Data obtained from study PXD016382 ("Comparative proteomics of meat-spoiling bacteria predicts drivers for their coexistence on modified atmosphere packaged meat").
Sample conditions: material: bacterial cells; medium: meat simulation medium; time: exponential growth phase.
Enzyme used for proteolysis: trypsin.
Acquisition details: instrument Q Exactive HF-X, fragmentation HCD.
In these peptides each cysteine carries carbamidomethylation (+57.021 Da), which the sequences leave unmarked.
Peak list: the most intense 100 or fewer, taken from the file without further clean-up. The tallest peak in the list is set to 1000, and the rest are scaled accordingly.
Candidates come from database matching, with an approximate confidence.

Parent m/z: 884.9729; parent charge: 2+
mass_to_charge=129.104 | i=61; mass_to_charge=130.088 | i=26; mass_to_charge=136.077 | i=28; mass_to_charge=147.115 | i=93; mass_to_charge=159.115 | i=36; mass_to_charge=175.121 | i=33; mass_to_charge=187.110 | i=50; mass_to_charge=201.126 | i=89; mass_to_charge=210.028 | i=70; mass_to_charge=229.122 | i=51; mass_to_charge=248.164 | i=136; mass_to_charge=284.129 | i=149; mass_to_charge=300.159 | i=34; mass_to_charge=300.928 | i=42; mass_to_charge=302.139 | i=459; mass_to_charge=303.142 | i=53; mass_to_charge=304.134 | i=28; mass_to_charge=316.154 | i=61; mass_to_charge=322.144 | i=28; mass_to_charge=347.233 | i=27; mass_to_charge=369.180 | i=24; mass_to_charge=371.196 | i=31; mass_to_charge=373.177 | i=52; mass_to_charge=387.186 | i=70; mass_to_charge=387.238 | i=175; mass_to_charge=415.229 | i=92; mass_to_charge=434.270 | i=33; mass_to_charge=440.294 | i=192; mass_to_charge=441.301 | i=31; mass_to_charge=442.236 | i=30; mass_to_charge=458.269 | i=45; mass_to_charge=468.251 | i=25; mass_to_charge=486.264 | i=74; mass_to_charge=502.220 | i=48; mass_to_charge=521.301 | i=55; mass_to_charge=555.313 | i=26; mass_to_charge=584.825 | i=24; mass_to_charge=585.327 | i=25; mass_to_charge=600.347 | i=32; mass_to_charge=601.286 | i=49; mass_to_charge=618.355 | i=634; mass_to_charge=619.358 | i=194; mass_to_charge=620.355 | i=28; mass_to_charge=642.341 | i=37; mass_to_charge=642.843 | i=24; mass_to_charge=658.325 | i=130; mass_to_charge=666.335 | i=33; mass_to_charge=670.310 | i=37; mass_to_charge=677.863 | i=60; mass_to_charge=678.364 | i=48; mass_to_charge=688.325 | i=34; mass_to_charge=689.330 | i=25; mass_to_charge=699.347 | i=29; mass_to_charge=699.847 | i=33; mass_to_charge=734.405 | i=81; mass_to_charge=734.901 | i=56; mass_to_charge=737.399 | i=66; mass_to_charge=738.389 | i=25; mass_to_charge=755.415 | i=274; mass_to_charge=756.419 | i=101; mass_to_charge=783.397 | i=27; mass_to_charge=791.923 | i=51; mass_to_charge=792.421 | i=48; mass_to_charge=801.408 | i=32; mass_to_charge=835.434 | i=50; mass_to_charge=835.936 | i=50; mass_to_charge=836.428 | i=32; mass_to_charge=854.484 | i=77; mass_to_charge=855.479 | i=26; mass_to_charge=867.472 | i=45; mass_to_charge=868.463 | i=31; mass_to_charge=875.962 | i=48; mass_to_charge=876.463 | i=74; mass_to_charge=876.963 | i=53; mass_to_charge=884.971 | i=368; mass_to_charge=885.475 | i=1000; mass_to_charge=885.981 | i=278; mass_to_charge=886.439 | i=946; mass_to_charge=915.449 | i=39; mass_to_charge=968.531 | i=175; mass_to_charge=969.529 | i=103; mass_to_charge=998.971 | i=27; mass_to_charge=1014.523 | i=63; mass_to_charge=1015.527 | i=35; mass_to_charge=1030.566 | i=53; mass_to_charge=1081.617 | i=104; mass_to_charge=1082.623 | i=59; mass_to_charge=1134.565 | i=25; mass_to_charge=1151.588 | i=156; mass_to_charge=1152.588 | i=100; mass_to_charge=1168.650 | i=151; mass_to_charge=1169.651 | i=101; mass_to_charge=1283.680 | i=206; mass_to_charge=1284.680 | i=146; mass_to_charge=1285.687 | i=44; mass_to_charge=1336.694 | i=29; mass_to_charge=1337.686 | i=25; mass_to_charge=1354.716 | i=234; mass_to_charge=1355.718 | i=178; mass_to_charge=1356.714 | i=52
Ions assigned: y1 +K at 147.115 | y2 +T at 248.164 | y3 +V at 347.233 | y4 +S at 434.270 | y5 +S at 521.301 | y6 +P at 618.355 | y7 +H at 755.415 | y8 +V at 854.484 | y9 +N at 968.531 | y10 +L at 1081.617 | y11 +S at 1168.650 | y11++ at 584.825 | y12 +D at 1283.680 | y12++ at 642.341 | y13 +A at 1354.716 | y13++ at 677.863 | y14++ +I at 734.405 | y15++ +D at 791.923 | y16++ +S at 835.434 | b2 +VS at 187.110 | b3 +D at 302.139 | b4 +I at 415.229 | b5 +A at 486.264 | b6 +D at 601.286 | b7 +S at 688.325 | b8 +L at 801.408 | b9 +N at 915.449 | b10 +V at 1014.523 | b11 +H at 1151.588 | y1-H2O at 129.104 | y1-NH3 at 130.088 | y6-H2O at 600.347 | y7-H2O at 737.399 | y7-NH3 at 738.389 | y13-H2O at 1336.694 | b3-H2O at 284.129 | b5-H2O at 468.251 | b7-H2O at 670.310 | b8-H2O at 783.397 | b11-NH3 at 1134.565 | a2 at 159.115 | a5 at 458.269 | prec-H2O++ at 875.962 | prec-NH3++ at 876.463 | prec++ at 884.971 | int. SL at 201.126 | int. DI at 229.122 | int. DIA at 300.159 | int. SDI at 316.154 | int. PSSV at 371.196 | b3 iso1 at 303.142 | y11++ iso1 at 585.327 | y6 iso1 at 619.358 | y12++ iso1 at 642.843 | y13++ iso1 at 678.364 | b7 iso1 at 689.330 | y14++ iso1 at 734.901 | y7 iso1 at 756.419 | y15++ iso1 at 792.421 | y16++ iso1 at 835.936 | prec-NH3++ iso1 at 876.963 | y9 iso1 at 969.529 | b10 iso1 at 1015.527 | y10 iso1 at 1082.623 | b11 iso1 at 1152.588 | y11 iso1 at 1169.651 | y12 iso1 at 1284.680 | y12 iso2 at 1285.687 | y13-H2O iso1 at 1337.686 | y13 iso1 at 1355.718 | y13 iso2 at 1356.714
Top hit: VSDIADSLNVHPSSVTK 99%
Modifications: none
Chemical formula: C75H125N21O28
Monoisotopic mass: 1767.9003 Da
Share of listed intensity explained: 64%
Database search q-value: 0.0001
Protein match: Manganese transport regulator (mntR, A0A1D2LA14)
Organism: Brochothrix thermosphacta